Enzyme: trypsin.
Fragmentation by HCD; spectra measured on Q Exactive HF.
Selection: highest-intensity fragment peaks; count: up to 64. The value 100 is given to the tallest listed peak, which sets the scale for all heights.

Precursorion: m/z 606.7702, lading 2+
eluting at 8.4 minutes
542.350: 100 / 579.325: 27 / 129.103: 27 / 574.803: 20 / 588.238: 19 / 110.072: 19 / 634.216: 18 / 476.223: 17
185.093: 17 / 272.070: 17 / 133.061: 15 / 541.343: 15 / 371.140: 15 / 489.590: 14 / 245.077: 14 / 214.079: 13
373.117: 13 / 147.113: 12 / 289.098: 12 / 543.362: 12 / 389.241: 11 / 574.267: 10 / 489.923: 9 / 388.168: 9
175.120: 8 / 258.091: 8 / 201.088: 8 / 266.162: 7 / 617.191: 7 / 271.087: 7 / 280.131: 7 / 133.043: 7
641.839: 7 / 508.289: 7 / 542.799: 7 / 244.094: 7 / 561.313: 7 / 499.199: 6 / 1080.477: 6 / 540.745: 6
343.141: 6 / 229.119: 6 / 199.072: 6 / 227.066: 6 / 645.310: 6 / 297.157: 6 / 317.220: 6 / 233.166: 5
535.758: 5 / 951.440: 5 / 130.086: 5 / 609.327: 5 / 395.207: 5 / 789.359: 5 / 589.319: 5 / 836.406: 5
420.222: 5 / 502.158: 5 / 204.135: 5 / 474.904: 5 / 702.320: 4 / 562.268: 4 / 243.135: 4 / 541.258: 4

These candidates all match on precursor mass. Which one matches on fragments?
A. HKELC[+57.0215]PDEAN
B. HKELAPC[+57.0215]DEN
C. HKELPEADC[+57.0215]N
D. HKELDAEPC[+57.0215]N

It is B, HKELAPC[+57.0215]DEN.

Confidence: very high
Marked peaks:
110.072 Imm-H
133.043 Imm-C(cam)
133.061 y1
244.094 y2-H2O
245.077 y2-NH3
266.162 b2
373.117 int(PC[+57.0215]D)
395.207 b3
476.223 b8(2+)
502.158 int(PC[+57.0215]DE)
508.289 b4
540.745 b9(2+)
561.313 b5-H2O
579.325 b5
617.191 y5-NH3
634.216 y5
836.406 b7
951.440 b8
1080.477 b9